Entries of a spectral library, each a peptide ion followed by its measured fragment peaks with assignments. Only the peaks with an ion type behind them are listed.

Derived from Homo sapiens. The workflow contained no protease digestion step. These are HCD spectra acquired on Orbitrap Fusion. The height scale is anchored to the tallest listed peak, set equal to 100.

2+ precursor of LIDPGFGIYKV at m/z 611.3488
86.096 78 Imm-L/I
120.081 29 Imm-F
136.075 24 Imm-Y
199.181 73 a_2
227.176 41 b_2
246.181 12 y_2
292.166 8 int(YK)
342.203 32 b_3
359.172 15 int(PGFG)
409.245 9 y_3
472.256 8 int(PGFGI)
498.266 9 y_9^2+
635.322 9 int(PGFGIY)
783.443 11 y_7
880.497 100 y_8
995.525 72 y_9
Match confidence: confident, 99%

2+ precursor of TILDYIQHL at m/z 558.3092
84.044 8 Imm-Q-NH3
86.096 48 Imm-L/I
101.071 13 Imm-Q
110.071 16 Imm-H
132.102 6 y_1
136.076 26 Imm-Y
187.144 100 a_2
201.123 5 int(LD-CO)
215.139 39 b_2
229.118 5 int(LD)
242.150 2 int(IQ)
251.103 3 int(DY-CO)
251.150 4 y_2-H2O
269.161 18 y_2
279.097 4 int(DY)
328.223 6 b_3
379.209 8 y_3-H2O
380.193 7 y_3-NH3
392.182 5 int(LDY)
397.220 6 y_3
443.250 3 b_4
451.242 5 y_7^2+
492.760 3 b_8^2+
510.304 6 y_4
549.304 3 precursor-H2O^2+
673.367 11 y_5
770.383 7 y_6-H2O
788.393 22 y_6
883.471 2 y_7-H2O
884.455 2 y_7-NH3
901.478 77 y_7
Match confidence: confident, 99%